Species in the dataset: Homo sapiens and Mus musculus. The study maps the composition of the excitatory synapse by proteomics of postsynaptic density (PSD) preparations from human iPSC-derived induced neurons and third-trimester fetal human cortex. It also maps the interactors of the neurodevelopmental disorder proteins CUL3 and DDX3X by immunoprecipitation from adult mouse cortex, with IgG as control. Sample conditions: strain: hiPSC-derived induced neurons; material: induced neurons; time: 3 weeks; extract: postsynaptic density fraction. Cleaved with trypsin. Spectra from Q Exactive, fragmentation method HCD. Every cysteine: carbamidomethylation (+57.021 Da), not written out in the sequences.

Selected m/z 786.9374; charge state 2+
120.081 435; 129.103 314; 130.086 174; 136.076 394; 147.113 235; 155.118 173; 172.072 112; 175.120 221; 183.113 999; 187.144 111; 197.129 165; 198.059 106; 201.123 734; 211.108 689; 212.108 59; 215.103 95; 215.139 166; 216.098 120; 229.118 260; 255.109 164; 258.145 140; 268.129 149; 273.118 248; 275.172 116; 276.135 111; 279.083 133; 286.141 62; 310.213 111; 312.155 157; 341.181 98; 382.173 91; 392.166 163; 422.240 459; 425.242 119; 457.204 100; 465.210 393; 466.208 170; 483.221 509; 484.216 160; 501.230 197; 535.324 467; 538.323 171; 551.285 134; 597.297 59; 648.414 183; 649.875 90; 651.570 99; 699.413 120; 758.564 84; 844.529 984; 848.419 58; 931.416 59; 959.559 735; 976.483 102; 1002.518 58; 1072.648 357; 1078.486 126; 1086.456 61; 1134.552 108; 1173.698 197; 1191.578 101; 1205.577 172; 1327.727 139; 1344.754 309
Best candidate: (ac)-SVGNTIDPVILFQK [75%]; or anything else [25%]
Identified fragments: 120.081 is Imm-F | 129.103 is y1-H2O | 130.086 is y1-NH3 | 147.113 is y1 | 172.072 is internal-GN | 187.144 is internal-TI-CO | 197.129 is internal-PV | 201.123 is a2 | 211.108 is b2-H2O | 215.139 is internal-TI | 216.098 is internal-NT | 229.118 is b2 | 255.109 is internal-GNT-H2O | 258.145 is a3 | 268.129 is b3-H2O | 273.118 is internal-GNT | 275.172 is y2 | 276.135 is internal-FQ | 286.141 is b3 | 310.213 is internal-PVI | 312.155 is internal-DPV | 382.173 is b4-H2O | 422.240 is y3 | 425.242 is internal-IDPV | 483.221 is b5-H2O | 501.230 is b5 | 535.324 is y4 | 648.414 is y5 | 844.529 is y7 | 959.559 is y8 | 1072.648 is y9 | 1173.698 is y10 | 1327.727 is y12-NH3 | 1344.754 is y12